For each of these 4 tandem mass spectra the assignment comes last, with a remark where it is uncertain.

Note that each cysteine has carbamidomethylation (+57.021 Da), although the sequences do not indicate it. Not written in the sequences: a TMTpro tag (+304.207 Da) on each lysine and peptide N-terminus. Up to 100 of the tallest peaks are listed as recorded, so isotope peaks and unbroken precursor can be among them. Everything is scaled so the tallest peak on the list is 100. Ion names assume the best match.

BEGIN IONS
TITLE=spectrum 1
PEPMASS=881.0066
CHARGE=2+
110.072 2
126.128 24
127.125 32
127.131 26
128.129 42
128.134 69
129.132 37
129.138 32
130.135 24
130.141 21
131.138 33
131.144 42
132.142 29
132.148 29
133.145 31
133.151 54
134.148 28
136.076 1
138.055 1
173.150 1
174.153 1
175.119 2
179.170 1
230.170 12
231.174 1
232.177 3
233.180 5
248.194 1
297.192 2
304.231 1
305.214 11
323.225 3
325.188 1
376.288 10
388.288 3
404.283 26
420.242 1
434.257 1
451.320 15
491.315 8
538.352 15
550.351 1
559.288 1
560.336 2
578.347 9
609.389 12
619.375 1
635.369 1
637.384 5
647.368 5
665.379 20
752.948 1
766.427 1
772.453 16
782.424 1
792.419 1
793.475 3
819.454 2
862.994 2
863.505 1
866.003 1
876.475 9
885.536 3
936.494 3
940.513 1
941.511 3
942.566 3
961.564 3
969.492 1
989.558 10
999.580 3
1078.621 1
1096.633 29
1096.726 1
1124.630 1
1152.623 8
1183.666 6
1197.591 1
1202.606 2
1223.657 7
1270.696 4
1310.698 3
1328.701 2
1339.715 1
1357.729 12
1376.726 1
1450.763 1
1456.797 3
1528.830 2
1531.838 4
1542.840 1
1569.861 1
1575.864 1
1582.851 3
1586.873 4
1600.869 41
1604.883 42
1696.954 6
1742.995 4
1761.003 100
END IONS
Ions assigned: 451.320 is y1 +K, 538.352 is y2 +S, 609.389 is y3 +A, 772.453 is y4 +Y, 885.536 is y5 +I, 942.566 is y6 +G, 999.580 is y7 +G, 1096.633 is y8 +P, 1183.666 is y9 +S, 1270.696 is y10 +S, 1357.729 is y11 +S, 404.283 is b1 +V, 491.315 is b2 +S, 578.347 is b3 +S, 665.379 is b4 +S, 819.454 is b6 +PG, 876.475 is b7 +G, 989.558 is b8 +I, 1152.623 is b9 +Y, 1223.657 is b10 +A, 1310.698 is b11 +S, 1078.621 is y8-H2O, 1339.715 is y11-H2O, 560.336 is b3-H2O, 647.368 is b4-H2O, 376.288 is a1, 550.351 is a3, 637.384 is a4, 961.564 is a8, 1124.630 is a9, 1761.003 is precursor, 325.188 is int PGGI, 559.288 is int PGGIYA, 136.076 is imm(Y), 305.214 is tag ion, 126.128 is reporter ion, 127.125 is reporter ion, 127.131 is reporter ion, 128.129 is reporter ion, 128.134 is reporter ion, 129.132 is reporter ion, 129.138 is reporter ion, 130.135 is reporter ion, 130.141 is reporter ion, 131.138 is reporter ion, 131.144 is reporter ion, 132.142 is reporter ion, 132.148 is reporter ion, 133.145 is reporter ion, 133.151 is reporter ion, 134.148 is reporter ion
Suggested sequence: VSSSPGGIYASK
Estimated confidence: 0.99
Chemical formula: C66[13C]14H131N15[15N]4O24
Intensity explained: 84%
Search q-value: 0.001

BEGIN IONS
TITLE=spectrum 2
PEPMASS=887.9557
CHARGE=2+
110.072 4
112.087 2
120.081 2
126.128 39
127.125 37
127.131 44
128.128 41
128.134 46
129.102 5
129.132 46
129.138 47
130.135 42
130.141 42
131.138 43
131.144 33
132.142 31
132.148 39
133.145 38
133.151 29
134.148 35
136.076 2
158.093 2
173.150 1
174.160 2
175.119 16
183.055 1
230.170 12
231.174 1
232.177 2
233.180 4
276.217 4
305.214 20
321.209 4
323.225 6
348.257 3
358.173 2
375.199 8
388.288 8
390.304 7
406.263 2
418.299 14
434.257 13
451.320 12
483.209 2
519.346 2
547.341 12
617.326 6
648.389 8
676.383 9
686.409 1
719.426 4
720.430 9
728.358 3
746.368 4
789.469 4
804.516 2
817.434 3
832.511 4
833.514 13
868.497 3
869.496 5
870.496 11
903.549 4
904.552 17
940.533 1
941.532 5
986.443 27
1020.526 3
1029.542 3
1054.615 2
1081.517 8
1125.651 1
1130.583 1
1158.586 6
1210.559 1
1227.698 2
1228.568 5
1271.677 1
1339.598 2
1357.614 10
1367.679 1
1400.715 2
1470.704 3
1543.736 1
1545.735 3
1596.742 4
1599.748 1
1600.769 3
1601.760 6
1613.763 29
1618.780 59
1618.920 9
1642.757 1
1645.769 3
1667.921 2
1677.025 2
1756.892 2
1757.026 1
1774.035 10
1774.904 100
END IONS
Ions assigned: 175.119 is y1 +R, 375.199 is y3 +AE, 617.326 is y5 +LE, 746.368 is y6 +E, 986.443 is y8 +EE[Dehydrated], 1228.568 is y10 +EL, 1357.614 is y11 +E, 418.299 is b1 +I, 547.341 is b2 +E, 676.383 is b3 +E, 789.469 is b4 +L, 1029.542 is b6 +EE[Dehydrated], 1158.586 is b7 +E, 1271.677 is b8 +L, 1400.715 is b9 +E, 158.093 is y1-NH3, 358.173 is y3-NH3, 728.358 is y6-H2O, 1081.517 is y9-H2O, 1210.559 is y10-H2O, 1339.598 is y11-H2O, 390.304 is a1, 519.346 is a2, 648.389 is a3, 1774.904 is precursor, 483.209 is int ELEE[Dehydrated], 112.087 is imm(R-NH3), 305.214 is tag ion, 126.128 is reporter ion, 127.125 is reporter ion, 127.131 is reporter ion, 128.128 is reporter ion, 128.134 is reporter ion, 129.132 is reporter ion, 129.138 is reporter ion, 130.135 is reporter ion, 130.141 is reporter ion, 131.138 is reporter ion, 131.144 is reporter ion, 132.142 is reporter ion, 132.148 is reporter ion, 133.145 is reporter ion, 133.151 is reporter ion, 134.148 is reporter ion
Suggested sequence: IEELEE[Dehydrated]ELEAER
Estimated confidence: 0.30
Runners-up: IEELE[Dehydrated]EELEAER 0.30; IEELE[Dehydrated]EEIEAER 0.30

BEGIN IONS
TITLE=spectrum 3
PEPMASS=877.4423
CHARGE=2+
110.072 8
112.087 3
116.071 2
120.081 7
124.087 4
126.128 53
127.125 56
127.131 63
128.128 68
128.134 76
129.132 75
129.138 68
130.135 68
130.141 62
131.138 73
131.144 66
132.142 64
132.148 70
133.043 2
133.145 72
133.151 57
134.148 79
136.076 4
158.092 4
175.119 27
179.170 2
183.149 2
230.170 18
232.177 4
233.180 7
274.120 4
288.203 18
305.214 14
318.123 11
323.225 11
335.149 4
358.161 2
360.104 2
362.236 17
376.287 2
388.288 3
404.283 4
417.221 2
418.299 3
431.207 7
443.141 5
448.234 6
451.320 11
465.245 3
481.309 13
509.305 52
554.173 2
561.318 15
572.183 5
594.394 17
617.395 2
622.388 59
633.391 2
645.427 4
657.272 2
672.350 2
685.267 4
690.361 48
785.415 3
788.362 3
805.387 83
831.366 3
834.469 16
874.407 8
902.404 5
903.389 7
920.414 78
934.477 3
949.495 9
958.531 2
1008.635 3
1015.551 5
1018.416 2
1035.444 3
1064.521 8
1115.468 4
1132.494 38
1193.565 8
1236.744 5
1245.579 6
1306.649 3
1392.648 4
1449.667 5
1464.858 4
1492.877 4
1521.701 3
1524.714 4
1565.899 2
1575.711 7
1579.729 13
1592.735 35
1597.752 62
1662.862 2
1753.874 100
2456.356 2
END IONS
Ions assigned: 175.119 is y1 +R, 335.149 is y2 +C, 448.234 is y3 +L, 561.318 is y4 +I, 690.361 is y5 +E, 805.387 is y6 +D, 920.414 is y7 +N[Deamidated], 1035.444 is y8 +D, 1132.494 is y9 +P, 1245.579 is y10 +I, 1392.648 is y11 +F, 362.236 is b1 +G, 509.305 is b2 +F, 622.388 is b3 +I, 834.469 is b5 +PD, 949.495 is b6 +N[Deamidated], 1064.521 is b7 +D, 1193.565 is b8 +E, 1306.649 is b9 +I, 158.092 is y1-NH3, 318.123 is y2-NH3, 431.207 is y3-NH3, 672.350 is y5-H2O, 788.362 is y6-NH3, 902.404 is y7-H2O, 903.389 is y7-NH3, 1018.416 is y8-NH3, 1115.468 is y9-NH3, 481.309 is a2, 594.394 is a3, 1753.874 is precursor, 274.120 is int LC, 358.161 is int DEI, 360.104 is int N[Deamidated]DE, 443.141 is int PDN[Deamidated]D, 572.183 is int PDN[Deamidated]DE, 685.267 is int PDN[Deamidated]DEI, 112.087 is imm(R-NH3), 120.081 is imm(F), 133.043 is imm(C(cam)), 305.214 is tag ion, 126.128 is reporter ion, 127.125 is reporter ion, 127.131 is reporter ion, 128.128 is reporter ion, 128.134 is reporter ion, 129.132 is reporter ion, 129.138 is reporter ion, 130.135 is reporter ion, 130.141 is reporter ion, 131.138 is reporter ion, 131.144 is reporter ion, 132.142 is reporter ion, 132.148 is reporter ion, 133.145 is reporter ion, 133.151 is reporter ion, 134.148 is reporter ion
Suggested sequence: GFIPDN[Deamidated]DEILCR
Estimated confidence: 0.99
Chemical formula: C70[13C]7H121N17[15N]2O25S
Intensity explained: 86%
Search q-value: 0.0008

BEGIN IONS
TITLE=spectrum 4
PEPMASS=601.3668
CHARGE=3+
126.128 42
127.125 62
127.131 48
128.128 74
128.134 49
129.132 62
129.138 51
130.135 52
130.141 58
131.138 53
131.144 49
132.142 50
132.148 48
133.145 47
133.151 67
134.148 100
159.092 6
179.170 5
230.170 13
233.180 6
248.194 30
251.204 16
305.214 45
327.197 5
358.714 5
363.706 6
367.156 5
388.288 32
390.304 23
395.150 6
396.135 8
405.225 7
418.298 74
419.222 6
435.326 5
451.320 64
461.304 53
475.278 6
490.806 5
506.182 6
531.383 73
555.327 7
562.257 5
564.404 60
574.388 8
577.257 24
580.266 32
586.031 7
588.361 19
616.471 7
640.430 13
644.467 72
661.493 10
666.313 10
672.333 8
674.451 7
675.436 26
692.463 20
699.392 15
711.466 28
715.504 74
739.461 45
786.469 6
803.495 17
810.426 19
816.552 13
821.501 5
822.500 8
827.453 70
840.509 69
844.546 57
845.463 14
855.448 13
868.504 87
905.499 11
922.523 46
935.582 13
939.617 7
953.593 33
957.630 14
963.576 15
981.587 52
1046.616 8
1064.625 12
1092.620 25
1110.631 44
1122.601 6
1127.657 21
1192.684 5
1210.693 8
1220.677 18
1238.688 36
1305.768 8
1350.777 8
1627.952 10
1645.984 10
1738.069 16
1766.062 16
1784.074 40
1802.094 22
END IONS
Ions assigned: 451.320 is y1 +K, 564.404 is y2 +L, 692.463 is y3 +Q, 845.463 is y4 +E[Cation:Al], 418.298 is b1 +I, 531.383 is b2 +L, 644.467 is b3 +L, 715.504 is b4 +A, 844.546 is b5 +E, 957.630 is b6 +L, 1110.631 is b7 +E[Cation:Al], 1238.688 is b8 +Q, 674.451 is y3-H2O, 675.436 is y3-NH3, 827.453 is y4-H2O, 939.617 is b6-H2O, 1092.620 is b7-H2O, 1220.677 is b8-H2O, 390.304 is a1, 616.471 is a3, 816.552 is a5, 1210.693 is a8, 1802.094 is precursor, 395.150 is int LE[Cation:Al]Q, 396.135 is int ELE[Cation:Al], 305.214 is tag ion, 126.128 is reporter ion, 127.125 is reporter ion, 127.131 is reporter ion, 128.128 is reporter ion, 128.134 is reporter ion, 129.132 is reporter ion, 129.138 is reporter ion, 130.135 is reporter ion, 130.141 is reporter ion, 131.138 is reporter ion, 131.144 is reporter ion, 132.142 is reporter ion, 132.148 is reporter ion, 133.145 is reporter ion, 133.151 is reporter ion, 134.148 is reporter ion
Suggested sequence: ILLAELEQLK + an aluminium ion in place of three protons (+23.958 Da) (site open)
Estimated confidence: 0.90

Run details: Organism: Python bivittatus. Digest: trypsin. Run on Q Exactive HF-X. Peaks come from MaxQuant's processed lists, in which most multiply charged fragments are given as 1+.